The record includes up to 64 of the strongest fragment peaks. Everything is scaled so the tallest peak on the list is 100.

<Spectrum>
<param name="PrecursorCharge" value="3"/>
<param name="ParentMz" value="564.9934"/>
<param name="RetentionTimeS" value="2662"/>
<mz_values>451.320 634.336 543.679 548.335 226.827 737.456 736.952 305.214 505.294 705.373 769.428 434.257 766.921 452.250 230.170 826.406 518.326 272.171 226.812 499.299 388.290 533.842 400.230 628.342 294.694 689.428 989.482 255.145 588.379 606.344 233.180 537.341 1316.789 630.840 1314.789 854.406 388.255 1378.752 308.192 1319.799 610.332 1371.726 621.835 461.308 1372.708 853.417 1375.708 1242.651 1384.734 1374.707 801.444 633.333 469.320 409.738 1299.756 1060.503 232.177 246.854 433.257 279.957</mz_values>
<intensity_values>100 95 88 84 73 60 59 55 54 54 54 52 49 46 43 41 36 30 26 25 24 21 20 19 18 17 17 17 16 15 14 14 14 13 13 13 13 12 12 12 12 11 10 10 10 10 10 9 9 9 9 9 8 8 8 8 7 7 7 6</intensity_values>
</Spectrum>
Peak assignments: {"451.320": "y_1", "588.379": "y_2", "294.694": "y_2++", "689.428": "b_3", "409.738": "b_4++", "1242.651": "b_7", "621.835": "b_7++", "801.444": "b_4-NH3", "305.214": "tag ion"}
Best match: (+304.21)-RVEEWTHK(+304.21)
Confidence: very likely, 90%
Modified residues: a TMTpro tag on the N-terminus and a TMTpro tag on K8 | Elemental formula: C64[13C]14H123N17[15N]4O20 | Calculated mass: 1691.9604 Da | Explained intensity: 15% | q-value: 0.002 | Precursor neutral mass: 1691.958 Da

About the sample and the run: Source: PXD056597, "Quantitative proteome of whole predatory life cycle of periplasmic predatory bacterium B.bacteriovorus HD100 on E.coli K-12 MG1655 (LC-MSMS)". Source organism: Bdellovibrio bacteriovorus HD100. Recorded for this sample: strain: HD100 and K-12 MG1655; material: cell pellet; genotype: wild type; medium: Ca/HEPES buffer. Peptides were produced with trypsin as the protease. Instrument for these spectra: Orbitrap Fusion Lumos.